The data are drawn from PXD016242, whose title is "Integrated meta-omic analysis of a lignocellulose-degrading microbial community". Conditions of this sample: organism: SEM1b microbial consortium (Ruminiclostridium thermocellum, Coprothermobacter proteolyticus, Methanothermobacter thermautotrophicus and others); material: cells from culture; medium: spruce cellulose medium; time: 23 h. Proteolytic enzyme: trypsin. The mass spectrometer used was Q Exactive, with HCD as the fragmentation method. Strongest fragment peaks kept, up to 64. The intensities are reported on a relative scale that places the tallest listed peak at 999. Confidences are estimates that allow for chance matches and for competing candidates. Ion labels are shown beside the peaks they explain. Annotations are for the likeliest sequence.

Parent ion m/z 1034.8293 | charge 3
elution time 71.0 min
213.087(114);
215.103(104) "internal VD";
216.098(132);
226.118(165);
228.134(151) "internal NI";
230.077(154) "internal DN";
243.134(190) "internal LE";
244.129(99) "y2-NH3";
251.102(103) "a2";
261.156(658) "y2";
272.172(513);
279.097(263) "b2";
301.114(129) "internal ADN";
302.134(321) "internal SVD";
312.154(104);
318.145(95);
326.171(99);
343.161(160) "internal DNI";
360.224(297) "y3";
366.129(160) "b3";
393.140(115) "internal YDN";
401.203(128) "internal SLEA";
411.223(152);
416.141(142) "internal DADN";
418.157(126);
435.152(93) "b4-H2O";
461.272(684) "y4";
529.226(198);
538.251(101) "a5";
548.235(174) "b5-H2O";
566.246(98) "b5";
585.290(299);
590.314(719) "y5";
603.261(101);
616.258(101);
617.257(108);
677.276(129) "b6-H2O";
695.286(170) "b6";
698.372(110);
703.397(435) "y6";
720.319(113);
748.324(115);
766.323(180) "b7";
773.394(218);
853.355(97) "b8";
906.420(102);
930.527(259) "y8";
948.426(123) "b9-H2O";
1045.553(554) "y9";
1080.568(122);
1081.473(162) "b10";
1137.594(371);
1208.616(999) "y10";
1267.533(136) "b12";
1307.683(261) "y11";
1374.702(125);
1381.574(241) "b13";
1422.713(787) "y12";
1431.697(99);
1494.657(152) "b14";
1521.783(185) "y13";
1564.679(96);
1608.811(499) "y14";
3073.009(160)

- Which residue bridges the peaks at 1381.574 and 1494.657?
  Difference 113.083, in line with leucine or isoleucine (L/I) (residue mass 113.084).

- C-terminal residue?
  K, that is, lysine.

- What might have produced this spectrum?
  YDSSLEASLDADNISVDVYDNLIETVNK [99%]